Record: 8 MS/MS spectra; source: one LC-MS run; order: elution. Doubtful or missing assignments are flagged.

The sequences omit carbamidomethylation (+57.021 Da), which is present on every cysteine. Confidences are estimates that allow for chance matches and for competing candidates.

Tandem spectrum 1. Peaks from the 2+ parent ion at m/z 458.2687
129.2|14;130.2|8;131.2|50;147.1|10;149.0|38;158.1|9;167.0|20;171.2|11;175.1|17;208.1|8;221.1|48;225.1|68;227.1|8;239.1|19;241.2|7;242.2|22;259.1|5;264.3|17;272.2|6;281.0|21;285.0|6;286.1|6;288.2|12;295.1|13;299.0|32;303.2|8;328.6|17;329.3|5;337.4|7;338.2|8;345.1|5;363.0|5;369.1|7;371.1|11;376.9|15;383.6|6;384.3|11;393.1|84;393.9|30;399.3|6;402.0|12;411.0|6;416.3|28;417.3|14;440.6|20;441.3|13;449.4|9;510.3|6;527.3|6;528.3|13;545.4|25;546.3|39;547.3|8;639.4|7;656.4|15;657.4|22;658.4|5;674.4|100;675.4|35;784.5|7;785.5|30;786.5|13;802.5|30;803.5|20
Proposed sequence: LQEELRK (strong, 90%)
PTMs: none | Formula: C39H70N12O13 | Calculated monoisotopic mass: 914.5185 Da | Precursor error: +4.7 ppm | Neutral mass: 914.523 Da
Fragment annotation:
147.1  y1+
303.2  y2+
416.3  y3+
545.4  y4+
674.4  y5+
802.5  y6+
402.0  y6++
242.2  b2+
371.1  b3+
129.2  y1-H2O+
399.3  y3-NH3+
527.3  y4-H2O+
528.3  y4-NH3+
656.4  y5-H2O+
657.4  y5-NH3+
784.5  y6-H2O+
785.5  y6-NH3+
225.1  b2-NH3+
449.4  prec-H2O++
658.4  y5-NH3+ M+1
675.4  y5+ M+1
786.5  y6-NH3+ M+1

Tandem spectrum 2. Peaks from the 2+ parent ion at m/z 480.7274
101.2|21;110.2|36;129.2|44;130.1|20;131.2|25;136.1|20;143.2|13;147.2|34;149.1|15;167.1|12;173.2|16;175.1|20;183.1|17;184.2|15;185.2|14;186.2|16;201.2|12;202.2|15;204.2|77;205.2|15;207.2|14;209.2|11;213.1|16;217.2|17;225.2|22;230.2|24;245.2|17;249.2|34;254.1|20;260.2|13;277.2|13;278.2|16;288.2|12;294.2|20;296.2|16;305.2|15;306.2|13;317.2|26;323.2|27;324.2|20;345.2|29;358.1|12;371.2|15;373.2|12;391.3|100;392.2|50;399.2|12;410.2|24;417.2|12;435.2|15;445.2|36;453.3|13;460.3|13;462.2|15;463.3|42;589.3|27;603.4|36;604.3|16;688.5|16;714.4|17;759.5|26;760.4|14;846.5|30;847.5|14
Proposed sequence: NDQPDPFK (strong, 95%)
PTMs: none | Formula: C42H61N11O15 | Calculated monoisotopic mass: 959.4349 Da | Precursor error: +5.6 ppm | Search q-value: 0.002 | Neutral mass: 959.440 Da
Fragment annotation:
147.2  y1+
294.2  y2+
391.3  y3+
603.4  y5+
846.5  y7+
230.2  b2+
358.1  b3+
129.2  y1-H2O+
277.2  y2-NH3+
373.2  y3-H2O+
714.4  y6-NH3+
213.1  b2-NH3+
202.2  a2+
604.3  y5+ M+1
847.5  y7+ M+1

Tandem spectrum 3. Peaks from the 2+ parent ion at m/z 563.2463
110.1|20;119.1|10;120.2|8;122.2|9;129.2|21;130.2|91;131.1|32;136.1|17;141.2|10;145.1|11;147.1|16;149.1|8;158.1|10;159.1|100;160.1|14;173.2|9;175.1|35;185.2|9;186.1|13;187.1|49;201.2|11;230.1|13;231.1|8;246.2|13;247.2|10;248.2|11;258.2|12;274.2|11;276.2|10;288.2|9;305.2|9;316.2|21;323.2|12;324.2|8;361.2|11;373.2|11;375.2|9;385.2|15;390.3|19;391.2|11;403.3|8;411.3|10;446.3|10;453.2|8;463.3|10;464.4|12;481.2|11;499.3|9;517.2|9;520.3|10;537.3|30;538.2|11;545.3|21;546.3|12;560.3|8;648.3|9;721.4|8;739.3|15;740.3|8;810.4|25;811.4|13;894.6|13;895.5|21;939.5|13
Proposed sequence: no peptide assigned
Neutral mass: 1124.478 Da

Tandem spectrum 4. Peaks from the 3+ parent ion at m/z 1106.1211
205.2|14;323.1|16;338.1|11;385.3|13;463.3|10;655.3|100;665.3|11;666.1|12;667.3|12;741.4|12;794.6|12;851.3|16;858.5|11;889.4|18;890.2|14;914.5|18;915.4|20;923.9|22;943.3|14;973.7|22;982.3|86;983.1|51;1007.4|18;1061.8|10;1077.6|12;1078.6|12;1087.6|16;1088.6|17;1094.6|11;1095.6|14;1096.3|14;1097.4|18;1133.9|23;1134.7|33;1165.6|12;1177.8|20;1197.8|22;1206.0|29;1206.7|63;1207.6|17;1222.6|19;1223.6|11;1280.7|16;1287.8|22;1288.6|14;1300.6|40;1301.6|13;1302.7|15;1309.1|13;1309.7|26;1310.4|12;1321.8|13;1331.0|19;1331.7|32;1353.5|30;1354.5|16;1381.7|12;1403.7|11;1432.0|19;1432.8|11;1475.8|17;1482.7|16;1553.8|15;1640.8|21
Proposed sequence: no peptide assigned
Neutral mass: 3315.341 Da

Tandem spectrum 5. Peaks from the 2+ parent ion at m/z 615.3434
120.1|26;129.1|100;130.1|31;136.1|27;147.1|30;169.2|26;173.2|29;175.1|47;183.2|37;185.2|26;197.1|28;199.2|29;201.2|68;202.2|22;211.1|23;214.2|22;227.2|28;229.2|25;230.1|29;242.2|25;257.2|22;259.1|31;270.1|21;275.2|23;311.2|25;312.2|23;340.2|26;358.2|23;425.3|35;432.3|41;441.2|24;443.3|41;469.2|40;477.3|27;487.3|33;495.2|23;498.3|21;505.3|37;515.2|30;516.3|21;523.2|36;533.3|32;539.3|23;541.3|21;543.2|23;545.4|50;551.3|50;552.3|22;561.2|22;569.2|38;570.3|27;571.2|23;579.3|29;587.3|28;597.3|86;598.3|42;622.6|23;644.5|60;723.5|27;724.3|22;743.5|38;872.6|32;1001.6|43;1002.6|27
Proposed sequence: EVEEVVLSAVR (very strong, 99%)
PTMs: none | Formula: C53H92N14O19 | Calculated monoisotopic mass: 1228.6663 Da | Precursor error: +4.8 ppm | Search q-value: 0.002 | Neutral mass: 1228.672 Da
Fragment annotation:
175.1  y1+
432.3  y4+
545.4  y5+
644.5  y6+
743.5  y7+
872.6  y8+
1001.6  y9+
229.2  b2+
358.2  b3+
487.3  b4+
257.2  y2-NH3+
211.1  b2-H2O+
340.2  b3-H2O+
469.2  b4-H2O+
201.2  a2+
1002.6  y9+ M+1

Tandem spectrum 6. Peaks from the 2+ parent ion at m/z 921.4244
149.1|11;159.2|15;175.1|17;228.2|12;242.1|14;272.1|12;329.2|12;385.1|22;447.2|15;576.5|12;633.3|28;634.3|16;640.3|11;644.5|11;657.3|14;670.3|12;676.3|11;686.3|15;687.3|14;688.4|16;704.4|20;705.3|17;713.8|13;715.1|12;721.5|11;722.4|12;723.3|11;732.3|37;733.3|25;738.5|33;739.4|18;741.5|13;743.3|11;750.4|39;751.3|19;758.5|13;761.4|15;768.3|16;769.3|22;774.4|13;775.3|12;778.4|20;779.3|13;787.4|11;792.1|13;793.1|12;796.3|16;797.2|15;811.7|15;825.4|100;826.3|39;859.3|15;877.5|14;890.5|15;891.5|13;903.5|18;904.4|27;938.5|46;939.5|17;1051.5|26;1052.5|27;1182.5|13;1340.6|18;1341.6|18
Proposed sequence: no reliable match
Neutral mass: 1840.834 Da

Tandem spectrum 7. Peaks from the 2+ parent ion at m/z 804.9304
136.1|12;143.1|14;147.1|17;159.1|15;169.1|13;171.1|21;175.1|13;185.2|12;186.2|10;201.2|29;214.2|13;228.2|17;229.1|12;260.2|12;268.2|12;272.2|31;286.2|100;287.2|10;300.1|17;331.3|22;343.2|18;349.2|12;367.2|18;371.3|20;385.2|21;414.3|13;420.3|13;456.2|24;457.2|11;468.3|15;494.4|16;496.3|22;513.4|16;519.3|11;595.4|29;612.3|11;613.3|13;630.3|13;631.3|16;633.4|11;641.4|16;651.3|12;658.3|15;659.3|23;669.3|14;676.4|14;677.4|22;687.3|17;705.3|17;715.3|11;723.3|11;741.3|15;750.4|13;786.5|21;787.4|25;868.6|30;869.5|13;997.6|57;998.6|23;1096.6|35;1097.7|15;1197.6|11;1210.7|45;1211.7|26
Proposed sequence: unidentified
Neutral mass: 1607.846 Da

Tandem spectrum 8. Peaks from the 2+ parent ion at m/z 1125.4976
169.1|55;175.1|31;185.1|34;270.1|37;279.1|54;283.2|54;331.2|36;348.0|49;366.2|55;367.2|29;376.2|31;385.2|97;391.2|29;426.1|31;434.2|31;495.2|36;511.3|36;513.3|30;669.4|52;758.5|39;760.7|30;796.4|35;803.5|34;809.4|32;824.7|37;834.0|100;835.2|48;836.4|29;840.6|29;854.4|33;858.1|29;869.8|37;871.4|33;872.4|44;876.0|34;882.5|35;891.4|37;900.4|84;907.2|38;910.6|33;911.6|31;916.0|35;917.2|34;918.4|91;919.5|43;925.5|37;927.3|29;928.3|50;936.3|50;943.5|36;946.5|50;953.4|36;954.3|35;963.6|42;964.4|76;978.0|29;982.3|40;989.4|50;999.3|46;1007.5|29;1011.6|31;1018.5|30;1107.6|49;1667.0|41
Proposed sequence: unknown
Neutral mass: 2248.981 Da

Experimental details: The biological source of the sample is Trypanosoma brucei. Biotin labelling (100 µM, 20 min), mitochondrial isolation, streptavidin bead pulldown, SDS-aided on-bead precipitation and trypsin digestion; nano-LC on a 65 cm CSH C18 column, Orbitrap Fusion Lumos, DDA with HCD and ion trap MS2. Experimental condition: strain: procyclic form 29-13; material: mitochondrial extract; extract: streptavidin pulldown of biotinylated proteins; genotype: RESC8-TurboID, RESC14 RNAi. Enzyme: trypsin. MS instrument: Orbitrap Fusion Lumos | fragmentation: HCD. Fragment tolerance: 0.5 m/z.